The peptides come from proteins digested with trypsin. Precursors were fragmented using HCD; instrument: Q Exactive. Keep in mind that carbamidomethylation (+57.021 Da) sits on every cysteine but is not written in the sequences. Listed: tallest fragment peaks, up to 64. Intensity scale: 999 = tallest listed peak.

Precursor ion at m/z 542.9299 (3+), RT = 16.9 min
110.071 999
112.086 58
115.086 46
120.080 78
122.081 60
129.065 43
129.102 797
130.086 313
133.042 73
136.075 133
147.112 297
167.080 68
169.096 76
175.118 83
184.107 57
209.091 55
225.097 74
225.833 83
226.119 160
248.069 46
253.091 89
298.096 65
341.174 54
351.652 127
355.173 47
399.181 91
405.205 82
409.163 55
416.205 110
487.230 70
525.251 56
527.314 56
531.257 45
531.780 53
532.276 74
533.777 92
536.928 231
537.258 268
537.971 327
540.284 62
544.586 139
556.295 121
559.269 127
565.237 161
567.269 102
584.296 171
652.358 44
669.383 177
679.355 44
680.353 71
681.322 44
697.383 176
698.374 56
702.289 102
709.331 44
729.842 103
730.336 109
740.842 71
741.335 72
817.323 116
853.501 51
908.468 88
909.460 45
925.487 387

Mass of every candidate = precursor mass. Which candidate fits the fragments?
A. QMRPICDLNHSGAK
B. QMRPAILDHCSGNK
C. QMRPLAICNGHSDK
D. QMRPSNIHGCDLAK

Choice B (QMRPAILDHCSGNK). b and y ions that find a matching peak: 3 for A, 13 for B, 6 for C and 3 for D.

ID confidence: 99%
Labelled peaks:
immonium H: 110.071
immonium R-NH3: 112.086
y1-H2O: 129.102
y1-NH3: 130.086
immonium C(cam): 133.042
y1: 147.112
int. PA: 169.096
int. DH-CO: 225.097
int. CS: 248.069
int. DH: 253.091
int. HC: 298.096
y6 2+: 351.652
b3-NH3: 399.181
y4: 405.205
y7 2+: 409.163
b3: 416.205
b9 2+: 531.780
precursor-H2O 3+: 536.928
precursor-NH3 3+: 537.258
y5: 565.237
b5-NH3: 567.269
b5: 584.296
a6: 669.383
b6-NH3: 680.353
b6: 697.383
y6: 702.289
b13 2+: 740.842
y7: 817.323
b8-NH3: 908.468
b8: 925.487